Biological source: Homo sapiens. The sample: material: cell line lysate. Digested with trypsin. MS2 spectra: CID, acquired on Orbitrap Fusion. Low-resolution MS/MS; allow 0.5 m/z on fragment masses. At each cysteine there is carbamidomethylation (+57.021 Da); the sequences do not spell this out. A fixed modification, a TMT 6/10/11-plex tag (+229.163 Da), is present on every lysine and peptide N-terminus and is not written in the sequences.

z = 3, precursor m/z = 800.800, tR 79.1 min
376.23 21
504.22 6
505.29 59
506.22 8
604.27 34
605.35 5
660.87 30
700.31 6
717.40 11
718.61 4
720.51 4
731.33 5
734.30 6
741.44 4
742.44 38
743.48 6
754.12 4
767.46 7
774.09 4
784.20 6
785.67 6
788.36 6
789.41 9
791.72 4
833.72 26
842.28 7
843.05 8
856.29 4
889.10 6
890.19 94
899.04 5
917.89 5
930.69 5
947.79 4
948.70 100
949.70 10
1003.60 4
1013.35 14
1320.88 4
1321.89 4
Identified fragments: {"y1": 376.23, "y2": 505.29, "y3": 604.27, "y4": 717.40, "b4": 720.51, "b6": 930.69, "b9++": 660.87, "b10++": 742.44, "b13++": 899.04, "b14++": 948.70, "b15++": 1013.35, "y4-NH3": 700.31, "b12-H2O++": 833.72, "b13-H2O++": 890.19, "a5": 789.41, "y2 isotope": 506.22}
Interpretation: LIYTPIFNEYISLVEK - 98%
Modified residues: only the fixed ones | Chemical formula: C110[13C]8H184N20[15N]2O30 | Matched intensity: 79% | Taxon: Homo sapiens | Neutral mass: 2399.378 Da | Order taken from the database: L1-T4, P5-I6, F7-E9, I11-S12